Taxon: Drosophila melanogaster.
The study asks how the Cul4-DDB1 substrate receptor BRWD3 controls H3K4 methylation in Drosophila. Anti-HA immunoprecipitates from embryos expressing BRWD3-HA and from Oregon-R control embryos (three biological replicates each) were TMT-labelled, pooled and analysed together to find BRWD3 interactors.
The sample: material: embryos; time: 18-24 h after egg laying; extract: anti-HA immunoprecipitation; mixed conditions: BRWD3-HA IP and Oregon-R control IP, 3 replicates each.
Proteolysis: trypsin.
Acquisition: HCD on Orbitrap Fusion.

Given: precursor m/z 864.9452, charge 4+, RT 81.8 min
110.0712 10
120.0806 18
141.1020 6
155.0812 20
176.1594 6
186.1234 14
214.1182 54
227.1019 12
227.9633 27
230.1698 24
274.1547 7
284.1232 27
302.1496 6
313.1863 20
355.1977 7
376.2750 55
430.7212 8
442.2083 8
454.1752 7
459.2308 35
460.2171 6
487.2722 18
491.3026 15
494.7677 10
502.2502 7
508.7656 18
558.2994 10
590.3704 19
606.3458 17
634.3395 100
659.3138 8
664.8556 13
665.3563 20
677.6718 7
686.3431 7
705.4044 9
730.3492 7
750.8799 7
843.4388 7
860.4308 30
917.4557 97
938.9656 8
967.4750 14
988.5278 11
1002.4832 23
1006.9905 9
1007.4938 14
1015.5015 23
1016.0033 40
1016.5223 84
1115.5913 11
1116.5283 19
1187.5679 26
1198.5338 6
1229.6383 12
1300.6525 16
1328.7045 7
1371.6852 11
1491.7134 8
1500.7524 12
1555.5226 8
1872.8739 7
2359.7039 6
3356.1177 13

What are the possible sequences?
(+229.16)-EAGFPEGVVNVVPGFGTAGAALANHC(+57.02)DVDK(+229.16) (99%)

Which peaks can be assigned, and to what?
imm(H)	110.0712
imm(F)	120.0806
internal-PG	155.0812
internal-VN-CO	186.1234
internal-VN	214.1182
internal-PE	227.1019
cleaved tag	230.1698
internal-PEG	284.1232
internal-GFP	302.1496
internal-VVN	313.1863
y1	376.2750
internal-PGFGT	460.2171
b3	487.2722
y2	491.3026
y3	590.3704
a4	606.3458
b4	634.3395
y10++	686.3431
y4	705.4044
b6	860.4308
b7	917.4557
a8	988.5278
y6	1002.4832
y18-NH3++	1006.9905
y18-NH3++ iso1	1007.4938
y18++	1015.5015
y18++ iso1	1016.0033
b8	1016.5223
b9	1115.5913
y7	1116.5283
y8	1187.5679
b10	1229.6383
y9	1300.6525
b11	1328.7045
y10	1371.6852

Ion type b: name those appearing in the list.
b3, b4, b6, b7, b8, b9, b10 and b11.

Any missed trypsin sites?
Zero.